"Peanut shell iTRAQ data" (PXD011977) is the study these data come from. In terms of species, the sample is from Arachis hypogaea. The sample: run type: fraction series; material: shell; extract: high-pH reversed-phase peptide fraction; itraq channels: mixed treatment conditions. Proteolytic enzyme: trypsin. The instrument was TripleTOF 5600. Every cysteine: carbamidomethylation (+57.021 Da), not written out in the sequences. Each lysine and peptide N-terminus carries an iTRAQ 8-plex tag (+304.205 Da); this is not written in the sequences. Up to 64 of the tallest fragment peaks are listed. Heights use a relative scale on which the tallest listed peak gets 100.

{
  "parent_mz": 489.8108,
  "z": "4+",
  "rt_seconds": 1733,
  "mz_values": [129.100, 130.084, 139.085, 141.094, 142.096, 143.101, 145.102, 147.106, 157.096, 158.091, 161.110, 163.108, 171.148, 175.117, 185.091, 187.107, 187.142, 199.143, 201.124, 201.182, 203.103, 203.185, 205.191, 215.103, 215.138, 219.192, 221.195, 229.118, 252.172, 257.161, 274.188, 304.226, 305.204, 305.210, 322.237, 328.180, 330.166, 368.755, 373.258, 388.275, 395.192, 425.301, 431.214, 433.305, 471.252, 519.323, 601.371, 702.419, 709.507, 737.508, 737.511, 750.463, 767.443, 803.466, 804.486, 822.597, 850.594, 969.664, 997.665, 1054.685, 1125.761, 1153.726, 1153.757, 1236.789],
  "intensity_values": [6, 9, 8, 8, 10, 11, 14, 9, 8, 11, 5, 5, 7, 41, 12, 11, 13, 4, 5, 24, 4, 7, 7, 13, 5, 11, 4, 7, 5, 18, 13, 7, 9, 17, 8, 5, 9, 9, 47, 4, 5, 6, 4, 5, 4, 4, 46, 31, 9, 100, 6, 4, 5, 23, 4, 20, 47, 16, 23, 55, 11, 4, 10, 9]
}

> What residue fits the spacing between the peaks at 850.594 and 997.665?
Gap 147.071: phenylalanine (F), residue mass 147.068.

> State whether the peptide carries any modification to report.
No, nothing to report.

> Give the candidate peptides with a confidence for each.
1) KLFGVTTLDVVR	99%

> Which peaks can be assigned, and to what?
1054.69 [b4], 373.26 [y3], 850.59 [b2], 601.37 [y5], 175.12 [y1], 702.42 [y6], 997.67 [b3], 803.47 [y7], 822.60 [a2], 257.16 [y2-NH3], 969.66 [a3], 274.19 [y2], 215.10 [int. DV], 185.09 [int. TT-H2O], 1125.76 [a5], 158.09 [y1-NH3], 187.11 [int. DV-CO], 1153.76 [b5], 330.17 [int. TLD], 1236.79 [b6-H2O], 709.51 [a1], 157.10 [int. GV], 229.12 [int. LD], 171.15 [int. VV-CO], 737.51 [b1], 215.14 [int. TL], 201.12 [int. VT], 203.10 [int. TT], 431.21 [int. TTLD], 199.14 [int. VV], 471.25 [y4-NH3]